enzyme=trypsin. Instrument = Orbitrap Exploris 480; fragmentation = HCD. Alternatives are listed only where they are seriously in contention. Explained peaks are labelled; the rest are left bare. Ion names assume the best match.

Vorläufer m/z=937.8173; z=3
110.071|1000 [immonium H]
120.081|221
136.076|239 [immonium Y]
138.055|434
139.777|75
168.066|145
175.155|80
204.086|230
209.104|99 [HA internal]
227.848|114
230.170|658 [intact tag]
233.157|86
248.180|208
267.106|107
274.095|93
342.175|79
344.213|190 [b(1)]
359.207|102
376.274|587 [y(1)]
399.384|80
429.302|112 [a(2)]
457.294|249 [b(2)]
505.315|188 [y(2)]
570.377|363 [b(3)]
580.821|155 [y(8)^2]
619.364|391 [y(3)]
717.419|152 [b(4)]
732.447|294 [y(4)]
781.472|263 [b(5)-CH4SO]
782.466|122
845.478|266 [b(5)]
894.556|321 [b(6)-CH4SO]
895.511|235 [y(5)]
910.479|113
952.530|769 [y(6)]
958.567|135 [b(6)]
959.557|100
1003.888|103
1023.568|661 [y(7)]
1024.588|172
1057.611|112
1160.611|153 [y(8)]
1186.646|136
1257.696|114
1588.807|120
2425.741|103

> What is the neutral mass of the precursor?
2810.430 Da, calculated as (m/z − 1.00728) × 3.

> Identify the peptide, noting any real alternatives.
(tmt)-NILM(ox)QLYEANSEHAGYLNEK(tmt)
ID confidence: 0.99

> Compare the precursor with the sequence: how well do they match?
The error is -0.5 ppm, given a calculated m/z of 937.8178.